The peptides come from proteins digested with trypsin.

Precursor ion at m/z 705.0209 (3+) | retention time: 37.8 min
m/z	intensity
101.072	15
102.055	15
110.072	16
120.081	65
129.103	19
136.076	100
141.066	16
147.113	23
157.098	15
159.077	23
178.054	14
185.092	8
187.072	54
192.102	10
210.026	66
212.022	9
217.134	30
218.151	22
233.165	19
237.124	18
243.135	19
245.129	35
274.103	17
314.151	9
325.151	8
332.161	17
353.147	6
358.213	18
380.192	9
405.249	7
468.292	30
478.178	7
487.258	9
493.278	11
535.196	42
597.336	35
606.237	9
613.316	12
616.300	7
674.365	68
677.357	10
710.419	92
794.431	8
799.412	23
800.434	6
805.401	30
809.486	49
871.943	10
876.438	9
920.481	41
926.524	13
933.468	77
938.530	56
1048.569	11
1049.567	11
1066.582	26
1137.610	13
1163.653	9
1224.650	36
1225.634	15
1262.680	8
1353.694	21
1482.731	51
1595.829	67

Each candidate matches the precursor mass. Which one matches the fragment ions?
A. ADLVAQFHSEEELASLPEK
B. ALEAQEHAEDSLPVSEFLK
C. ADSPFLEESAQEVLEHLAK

C; ADSPFLEESAQEVLEHLAK.

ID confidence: almost certain
Assigned peaks:
- 101.072: immonium Q
- 102.055: immonium E
- 110.072: immonium H
- 120.081: immonium F
- 129.103: y1-18
- 147.113: y1
- 157.098: internal-SP-28
- 159.077: a2
- 185.092: internal-SP
- 187.072: b2
- 217.134: internal-PF-28
- 218.151: y2
- 243.135: internal-LE
- 245.129: internal-PF
- 274.103: b3
- 314.151: internal-SPF-18
- 332.161: internal-SPF
- 353.147: b4-18
- 358.213: internal-PFL
- 380.192: internal-LEH
- 405.249: y7^2+
- 468.292: y4
- 487.258: internal-PFLE
- 493.278: internal-LEHL
- 597.336: y5
- 616.300: internal-PFLEE
- 677.357: y12^2+
- 710.419: y6
- 809.486: y7
- 871.943: y15^2+
- 920.481: y16^2+
- 938.530: y8
- 1048.569: y9-18
- 1049.567: y9-17
- 1066.582: y9
- 1137.610: y10
- 1224.650: y11
- 1353.694: y12
- 1482.731: y13
- 1595.829: y14